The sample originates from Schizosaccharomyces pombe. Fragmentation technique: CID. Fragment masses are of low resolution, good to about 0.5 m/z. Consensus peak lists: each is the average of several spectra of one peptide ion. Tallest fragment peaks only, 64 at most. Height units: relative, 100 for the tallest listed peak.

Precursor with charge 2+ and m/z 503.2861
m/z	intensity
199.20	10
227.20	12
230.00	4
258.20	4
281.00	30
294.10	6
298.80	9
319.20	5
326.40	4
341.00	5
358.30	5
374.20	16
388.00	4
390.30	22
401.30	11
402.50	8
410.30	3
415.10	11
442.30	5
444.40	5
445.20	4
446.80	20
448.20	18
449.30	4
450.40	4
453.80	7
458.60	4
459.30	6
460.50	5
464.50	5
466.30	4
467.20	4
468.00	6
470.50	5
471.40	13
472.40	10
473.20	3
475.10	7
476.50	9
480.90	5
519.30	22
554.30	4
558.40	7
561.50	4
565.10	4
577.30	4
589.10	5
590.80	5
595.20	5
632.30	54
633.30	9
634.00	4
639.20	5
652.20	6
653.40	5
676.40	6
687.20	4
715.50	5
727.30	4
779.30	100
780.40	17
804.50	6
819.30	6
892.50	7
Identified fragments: y7 = 779.30; y6 = 632.30; y5 = 519.30; y7^2+ = 390.30; y8^2+ = 446.80; y4 = 448.20; y7 13C = 780.40; b3 = 374.20; b2 = 227.20; a2 = 199.20; y6 13C = 633.30; y8 = 892.50; b5 = 558.40; a4 = 459.30; y3 = 319.20; y4 13C = 449.30
Rank 1: ILM(+15.99)IAETAK
P(correct): 99%
Modifications: oxidation on M3 | Monoisotopic mass: 1004.5576 Da | Matched intensity: 53% | Cleavages seen: 6 of 8 | Organism: Schizosaccharomyces pombe | Residues the ladder does not order: T7-K9